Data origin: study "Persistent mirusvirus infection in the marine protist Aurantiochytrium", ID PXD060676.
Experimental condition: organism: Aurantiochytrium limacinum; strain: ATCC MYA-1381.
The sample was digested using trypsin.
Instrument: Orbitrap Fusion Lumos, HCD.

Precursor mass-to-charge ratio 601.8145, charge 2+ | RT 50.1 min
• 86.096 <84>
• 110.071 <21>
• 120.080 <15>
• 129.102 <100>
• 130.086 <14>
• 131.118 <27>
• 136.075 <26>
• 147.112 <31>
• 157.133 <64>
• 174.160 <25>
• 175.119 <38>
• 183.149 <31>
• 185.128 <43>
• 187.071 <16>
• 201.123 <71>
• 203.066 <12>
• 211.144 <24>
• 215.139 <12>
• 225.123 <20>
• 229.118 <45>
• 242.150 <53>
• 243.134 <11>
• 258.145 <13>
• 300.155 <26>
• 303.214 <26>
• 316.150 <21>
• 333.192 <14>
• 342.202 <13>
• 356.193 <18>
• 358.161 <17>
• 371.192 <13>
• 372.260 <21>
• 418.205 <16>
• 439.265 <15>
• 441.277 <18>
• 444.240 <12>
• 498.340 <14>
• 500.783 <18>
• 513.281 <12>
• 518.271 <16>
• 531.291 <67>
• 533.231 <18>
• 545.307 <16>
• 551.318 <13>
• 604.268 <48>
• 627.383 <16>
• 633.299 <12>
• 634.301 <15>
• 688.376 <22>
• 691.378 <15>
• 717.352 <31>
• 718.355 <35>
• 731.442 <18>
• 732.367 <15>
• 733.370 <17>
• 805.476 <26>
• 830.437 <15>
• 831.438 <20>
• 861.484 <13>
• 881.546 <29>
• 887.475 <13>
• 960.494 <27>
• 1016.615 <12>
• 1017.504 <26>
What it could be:
1. SDLAQHYLQK [65%]
Peaks accounted for: 147.112 (y1), 551.318 (y4), 688.376 (y5), 887.475 (y7), 444.240 (y7^2), 500.783 (y8^2), 203.066 (b2), 316.150 (b3), 129.102 (y1-18), 130.086 (y1-17), 258.145 (y2-17), 86.096 (imm(L/I)), 110.071 (imm(H)), 136.075 (imm(Y))